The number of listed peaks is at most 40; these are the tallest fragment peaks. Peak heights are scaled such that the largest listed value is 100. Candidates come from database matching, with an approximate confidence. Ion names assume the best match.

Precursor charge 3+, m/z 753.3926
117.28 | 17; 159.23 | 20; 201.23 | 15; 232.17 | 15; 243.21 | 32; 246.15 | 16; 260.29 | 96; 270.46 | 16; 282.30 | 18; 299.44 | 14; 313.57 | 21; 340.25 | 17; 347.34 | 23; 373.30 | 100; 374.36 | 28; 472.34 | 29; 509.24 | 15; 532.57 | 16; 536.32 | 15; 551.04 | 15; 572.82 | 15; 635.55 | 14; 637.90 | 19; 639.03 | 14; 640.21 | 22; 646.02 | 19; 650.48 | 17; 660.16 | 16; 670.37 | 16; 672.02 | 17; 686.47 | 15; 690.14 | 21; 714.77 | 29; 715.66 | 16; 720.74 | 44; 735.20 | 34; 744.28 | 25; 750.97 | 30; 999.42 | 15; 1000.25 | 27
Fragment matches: {"a(2)": 232.17, "b(2)": 260.29, "y(3)": 347.34, "b(3)": 373.30, "b(3) 13C": 374.36, "b(4)": 472.34, "y(12)++": 650.48}
Suggested sequence: VC[Carbamidomethyl]LVQGTAEALNAVHSFIAEK via the M+1 peak (medium, 65%); alternatively another sequence or form (very low, 35%)
Precursor neutral mass: 2257.156 Da (M+1 peak)

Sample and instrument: Sample source (organism): Mus musculus. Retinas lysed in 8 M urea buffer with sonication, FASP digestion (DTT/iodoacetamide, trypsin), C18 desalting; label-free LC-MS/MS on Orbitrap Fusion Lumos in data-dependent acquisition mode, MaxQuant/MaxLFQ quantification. Conditions of this sample: material: retina; genotype: RhoP23H/WT heterozygous; health: retinitis pigmentosa model (autosomal dominant). Enzymatic digestion was performed using trypsin. The spectra come from Orbitrap Fusion Lumos, and fragmentation was by HCD. Fragment m/z values are accurate only to about 0.5.